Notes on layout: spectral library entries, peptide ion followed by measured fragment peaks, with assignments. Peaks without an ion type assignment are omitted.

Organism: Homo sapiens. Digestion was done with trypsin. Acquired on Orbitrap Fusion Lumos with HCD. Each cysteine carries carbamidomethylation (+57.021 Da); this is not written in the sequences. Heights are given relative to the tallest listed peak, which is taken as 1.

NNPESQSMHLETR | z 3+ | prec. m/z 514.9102
110.071   0.113 = immonium H / 175.120   0.193 = y1 / 199.109   0.570 = int(PE-CO) / 201.100   0.123 = a2 / 212.068   0.549 = b2-NH3 / 227.104   0.355 = int(PE) / 229.096   0.405 = b2 / 276.169   0.575 = y2 / 314.137   0.111 = int(PES) / 328.182   0.224 = y5^2+
405.213   0.352 = y3 / 437.219   0.277 = y7^2+ / 438.878   0.640 = y11^3+ / 492.247   0.164 = y8-H2O^2+ / 492.737   0.157 = y8-NH3^2+ / 518.300   0.478 = y4 / 544.766   0.744 = y9^2+ / 600.281   0.432 = y10-H2O^2+ / 609.287   0.361 = y10^2+ / 648.811   0.161 = y11-H2O^2+
655.359   0.707 = y5 / 657.815   1.000 = y11^2+ / 786.408   0.280 = y6 / 873.437   0.665 = y7 / 1001.488   0.245 = y8 / 1088.527   0.792 = y9 / 1217.570   0.218 = y10
Probability: 99%

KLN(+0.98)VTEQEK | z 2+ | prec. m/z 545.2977
129.103   0.642 = y1-H2O / 130.087   0.067 = y1-NH3 / 147.113   0.078 = y1 / 224.179   0.064 = b2-H2O / 225.159   0.044 = b2-NH3 / 242.188   0.074 = b2 / 258.111   0.069 = int(EQ) / 258.146   0.107 = y2-H2O / 276.158   0.099 = y2 / 340.190   0.036 = b3-NH3
357.215   0.035 = b3 / 359.159   0.069 = int(TEQ) / 386.205   0.089 = y3-H2O / 387.191   0.074 = y3-NH3 / 404.218   0.091 = y3 / 488.202   0.032 = int(TEQE) / 515.248   0.055 = y4-H2O / 533.265   0.086 = y4 / 536.782   0.268 = parent-NH3^2+ / 634.312   0.234 = y5
686.382   0.035 = b6 / 733.382   0.217 = y6 / 814.439   0.044 = b7 / 848.408   1.000 = y7 / 943.483   0.092 = b8 / 961.492   0.624 = y8
Probability: 99%

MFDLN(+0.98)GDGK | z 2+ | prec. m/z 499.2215
104.054   0.240 = immonium M / 120.082   0.262 = immonium F / 129.103   0.233 = y1-H2O / 147.114   0.142 = y1 / 204.136   0.373 = y2 / 251.123   1.000 = a2 / 263.104   0.081 = int(FD) / 279.118   0.098 = b2 / 288.083   0.076 = int(N(+0.98)GD) / 319.163   0.115 = y3
376.186   0.454 = y4 / 394.146   0.199 = b3 / 401.169   0.078 = int(DLN(+0.98)G) / 473.202   0.130 = y5-H2O / 491.213   0.780 = y5 / 586.292   0.081 = y6-H2O / 604.298   0.554 = y6 / 701.317   0.076 = y7-H2O / 719.327   0.779 = y7 / 866.397   0.509 = y8
Probability: 99%

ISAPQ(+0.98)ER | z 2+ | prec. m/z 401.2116
173.129   0.206 = a2 / 175.121   0.640 = y1 / 183.113   0.273 = b2-H2O / 201.125   0.282 = b2 / 244.165   0.122 = a3 / 304.165   0.243 = y2 / 433.213   0.130 = y3 / 530.260   0.390 = y4 / 601.298   0.365 = y5 / 688.334   1.000 = y6
Probability: 98%